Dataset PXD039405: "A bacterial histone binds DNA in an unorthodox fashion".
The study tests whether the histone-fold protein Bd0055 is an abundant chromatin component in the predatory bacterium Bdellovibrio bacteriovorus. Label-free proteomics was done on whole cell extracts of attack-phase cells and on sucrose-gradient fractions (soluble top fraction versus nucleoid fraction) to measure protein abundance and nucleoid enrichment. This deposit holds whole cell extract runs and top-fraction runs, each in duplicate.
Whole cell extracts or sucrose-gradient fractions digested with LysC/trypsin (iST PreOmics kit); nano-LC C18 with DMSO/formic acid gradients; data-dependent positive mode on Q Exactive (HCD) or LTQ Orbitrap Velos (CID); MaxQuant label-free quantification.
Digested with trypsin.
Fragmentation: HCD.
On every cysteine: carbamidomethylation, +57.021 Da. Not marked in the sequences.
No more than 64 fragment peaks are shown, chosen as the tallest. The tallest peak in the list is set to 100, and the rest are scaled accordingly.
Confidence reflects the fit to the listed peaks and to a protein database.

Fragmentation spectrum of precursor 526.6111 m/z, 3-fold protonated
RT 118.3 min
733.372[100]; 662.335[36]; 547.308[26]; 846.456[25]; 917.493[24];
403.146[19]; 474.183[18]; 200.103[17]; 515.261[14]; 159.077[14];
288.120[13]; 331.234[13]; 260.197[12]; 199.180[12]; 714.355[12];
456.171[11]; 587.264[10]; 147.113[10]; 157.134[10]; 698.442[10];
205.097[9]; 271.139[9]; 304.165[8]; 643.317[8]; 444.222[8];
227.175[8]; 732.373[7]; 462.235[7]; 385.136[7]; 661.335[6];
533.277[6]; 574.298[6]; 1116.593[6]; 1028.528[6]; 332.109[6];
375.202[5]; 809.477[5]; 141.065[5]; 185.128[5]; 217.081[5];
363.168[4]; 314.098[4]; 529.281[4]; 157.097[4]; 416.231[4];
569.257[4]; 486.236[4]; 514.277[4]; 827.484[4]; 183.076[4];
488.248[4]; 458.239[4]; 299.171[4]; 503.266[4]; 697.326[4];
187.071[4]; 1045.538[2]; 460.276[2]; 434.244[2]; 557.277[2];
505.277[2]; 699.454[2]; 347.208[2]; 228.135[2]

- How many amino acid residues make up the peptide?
  The peptide has 16 residues.

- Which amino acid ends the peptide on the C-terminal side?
  That is lysine (K).

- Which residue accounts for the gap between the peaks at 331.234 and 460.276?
  The difference is 129.042, which corresponds to glutamate (E), residue mass 129.043.

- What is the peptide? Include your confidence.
  GTFGVAQAIADSEAIK
Posterior probability: 99%
Other contenders: none in contention

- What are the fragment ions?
  733.372 y7 | 662.335 y6 | 547.308 y5 | 846.456 y8 | 917.493 y9 | 403.146 internal ADSE | 200.103 internal AQ | 515.261 b6-18 | 159.077 b2 | 288.120 internal SEA | 331.234 y3 | 260.197 y2 | 714.355 b8-18 | 147.113 y1 | 157.134 internal AI-28 | 205.097 internal FG | 271.139 internal AQA | 304.165 internal FGV | 643.317 b7-18 | 444.222 b5-18 | 732.373 b8 | 462.235 b5 | 661.335 b7 | 533.277 b6 | 1116.593 y11 | 1028.528 y10-17 | 332.109 internal DSE | 375.202 internal FGVA | 141.065 b2-18 | 185.128 internal AI | 217.081 internal SE | 363.168 b4 | 314.098 internal DSE-18 | 157.097 internal GV | 514.277 y10-18(2+) | 299.171 internal VAQ | 187.071 internal AD | 460.276 y4 | 505.277 a6 | 228.135 internal GVA

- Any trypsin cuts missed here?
  No missed cleavages.